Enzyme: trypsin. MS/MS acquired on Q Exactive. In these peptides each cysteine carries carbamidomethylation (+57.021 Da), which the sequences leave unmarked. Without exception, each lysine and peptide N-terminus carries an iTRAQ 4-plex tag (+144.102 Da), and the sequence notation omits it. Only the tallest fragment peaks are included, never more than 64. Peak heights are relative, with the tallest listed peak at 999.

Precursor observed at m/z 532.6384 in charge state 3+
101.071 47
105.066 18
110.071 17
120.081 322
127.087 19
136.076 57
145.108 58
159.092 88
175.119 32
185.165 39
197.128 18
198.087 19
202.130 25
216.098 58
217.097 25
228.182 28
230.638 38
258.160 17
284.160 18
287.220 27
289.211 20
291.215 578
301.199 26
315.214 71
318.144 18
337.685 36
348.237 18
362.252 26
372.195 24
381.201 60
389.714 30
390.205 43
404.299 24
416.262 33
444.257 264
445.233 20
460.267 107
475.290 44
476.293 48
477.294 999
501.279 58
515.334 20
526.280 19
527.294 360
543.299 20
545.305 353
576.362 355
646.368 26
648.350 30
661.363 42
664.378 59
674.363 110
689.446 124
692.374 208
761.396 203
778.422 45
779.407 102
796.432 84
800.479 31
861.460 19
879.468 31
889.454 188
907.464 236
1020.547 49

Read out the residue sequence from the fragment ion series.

Neutral precursor mass: 1594.893 Da, from m/z 532.6384 at charge 3+.

y series (read from the C-terminus; start 19.018, water plus a proton):
y1 291.215: +272.197 = K(+144.10)
y2 477.294: +186.079 = W
y3 576.362: +99.068 = V
y4 689.446: +113.084 = L/I
Final y -> MH+: 906.45 = an unread stretch

The b ladder begins at 1.007 (a proton) and is read from the N-terminus:
b1 202.130: +201.123 = G with the terminal +144.10
b2 315.214: +113.084 = L/I
b3 444.257: +129.043 = E
b4 545.305: +101.048 = T
b5 692.374: +147.069 = F
b6 779.407: +87.033 = S
b7 907.464: +128.057 = Q
b8 1020.547: +113.083 = L/I
The last b ion falls 557.34 short of MH+ minus water, which corresponds to an unread stretch

Record: peptide GLETFSQLVWK, matched; mass 1594.896 Da, calculated. The ladders do not distinguish L from I.

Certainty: 0.99
Fragment annotation:
291.215: y1
477.294: y2
576.362: y3
689.446: y4
202.130: b1
315.214: b2
444.257: b3
545.305: b4
692.374: b5
779.407: b6
907.464: b7
1020.547: b8
460.267: y2-NH3
230.638: y2-NH3++
800.479: y5-NH3
527.294: b4-H2O
674.363: b5-H2O
761.396: b6-H2O
889.454: b7-H2O
287.220: a2
416.262: a3
664.378: a5
879.468: a7
198.087: internal SQ-H2O
216.098: internal SQ
101.071: imm. Q
120.081: imm. F
159.092: imm. W
145.108: cleaved tag